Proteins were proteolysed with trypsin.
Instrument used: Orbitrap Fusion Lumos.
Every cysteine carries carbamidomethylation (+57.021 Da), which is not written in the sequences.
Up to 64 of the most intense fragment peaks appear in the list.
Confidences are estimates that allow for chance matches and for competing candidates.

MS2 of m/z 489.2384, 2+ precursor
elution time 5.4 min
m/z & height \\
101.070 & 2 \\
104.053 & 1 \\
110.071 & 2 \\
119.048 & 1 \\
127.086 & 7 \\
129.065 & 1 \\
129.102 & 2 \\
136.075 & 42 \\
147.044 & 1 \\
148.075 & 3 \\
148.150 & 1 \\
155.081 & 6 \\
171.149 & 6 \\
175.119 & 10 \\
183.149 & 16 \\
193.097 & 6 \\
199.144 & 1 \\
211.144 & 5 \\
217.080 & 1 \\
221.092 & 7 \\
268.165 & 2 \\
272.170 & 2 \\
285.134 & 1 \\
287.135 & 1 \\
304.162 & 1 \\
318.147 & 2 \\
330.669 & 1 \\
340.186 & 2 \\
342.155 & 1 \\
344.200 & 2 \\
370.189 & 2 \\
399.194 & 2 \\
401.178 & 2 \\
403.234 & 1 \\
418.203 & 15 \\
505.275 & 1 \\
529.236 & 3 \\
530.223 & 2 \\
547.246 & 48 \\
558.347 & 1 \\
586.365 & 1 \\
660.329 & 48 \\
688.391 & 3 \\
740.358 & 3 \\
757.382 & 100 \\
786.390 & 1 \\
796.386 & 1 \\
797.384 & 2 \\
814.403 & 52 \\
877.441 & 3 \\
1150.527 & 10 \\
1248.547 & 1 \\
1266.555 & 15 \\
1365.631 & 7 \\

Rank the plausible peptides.
* YGPLENER (confident)

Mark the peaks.
mz,ion
127.086,internal-GP-28
136.075,immonium Y
155.081,internal-GP
175.119,y1
183.149,internal-PL-28
193.097,a2
211.144,internal-PL
221.092,b2
268.165,internal-GPL
287.135,y2-17
304.162,y2
318.147,b3
330.669,y5^2
340.186,internal-PLE
370.189,y6-18^2
399.194,y7-17^2
401.178,y3-17
418.203,y3
529.236,y4-18
530.223,y4-17
547.246,y4
660.329,y5
740.358,y6-17
757.382,y6
796.386,y7-18
797.384,y7-17
814.403,y7

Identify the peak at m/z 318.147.
The peak at m/z 318.147 comes from b3, that is, the first 3 residues (YGP), charge 1+.

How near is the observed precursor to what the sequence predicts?
theoretical_mz=489.2380; error=+0.9 ppm.

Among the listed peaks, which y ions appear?
y1, y2, y3, y4, y5, y6 and y7.

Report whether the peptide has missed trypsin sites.
No, none.